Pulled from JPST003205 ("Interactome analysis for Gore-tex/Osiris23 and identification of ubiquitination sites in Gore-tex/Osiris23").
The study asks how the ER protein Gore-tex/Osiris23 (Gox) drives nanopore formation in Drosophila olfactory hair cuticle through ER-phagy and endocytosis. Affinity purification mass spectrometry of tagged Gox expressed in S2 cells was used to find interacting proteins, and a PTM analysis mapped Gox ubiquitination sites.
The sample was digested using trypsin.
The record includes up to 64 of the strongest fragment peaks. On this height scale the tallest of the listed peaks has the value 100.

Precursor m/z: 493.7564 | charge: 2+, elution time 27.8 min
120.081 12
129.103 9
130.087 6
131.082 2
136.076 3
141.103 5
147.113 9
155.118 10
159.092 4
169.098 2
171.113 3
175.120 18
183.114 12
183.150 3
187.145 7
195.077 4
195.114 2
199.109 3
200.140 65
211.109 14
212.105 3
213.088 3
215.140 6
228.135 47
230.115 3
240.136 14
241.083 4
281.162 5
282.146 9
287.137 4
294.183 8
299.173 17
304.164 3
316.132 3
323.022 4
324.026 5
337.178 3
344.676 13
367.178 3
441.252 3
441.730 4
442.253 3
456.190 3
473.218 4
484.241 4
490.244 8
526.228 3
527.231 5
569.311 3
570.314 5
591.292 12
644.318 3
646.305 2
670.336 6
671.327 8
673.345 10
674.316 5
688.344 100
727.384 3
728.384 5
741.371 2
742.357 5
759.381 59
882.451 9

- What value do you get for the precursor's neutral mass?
  Take the m/z, subtract 1.00728, multiply what remains by 2, and you get 985.498 Da.

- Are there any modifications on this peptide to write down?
  No modification to report.

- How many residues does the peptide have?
  It has 8 residues.

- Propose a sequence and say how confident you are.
  1. NLAPTWER (99%)

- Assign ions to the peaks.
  {"175.120": "y1", "304.164": "y2", "490.244": "y3", "591.292": "y4", "688.344": "y5", "344.676": "y5++", "759.381": "y6", "228.135": "b2", "299.173": "b3", "287.137": "y2-NH3", "473.218": "y3-NH3", "670.336": "y5-H2O", "741.371": "y6-H2O", "742.357": "y6-NH3", "211.109": "b2-NH3", "281.162": "b3-H2O", "282.146": "b3-NH3", "200.140": "a2", "141.103": "internal AP-CO", "169.098": "internal AP", "171.113": "internal PT-CO", "199.109": "internal PT", "316.132": "internal WE", "159.092": "Imm-W"}

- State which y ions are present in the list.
  y1, y2, y3, y4, y5 and y6.

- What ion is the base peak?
  The ion y5 gives the peak at m/z 688.344; it corresponds to the last 5 residues (PTWER), charge 1+.

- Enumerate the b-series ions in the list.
  b2 and b3.

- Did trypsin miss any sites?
  No, none.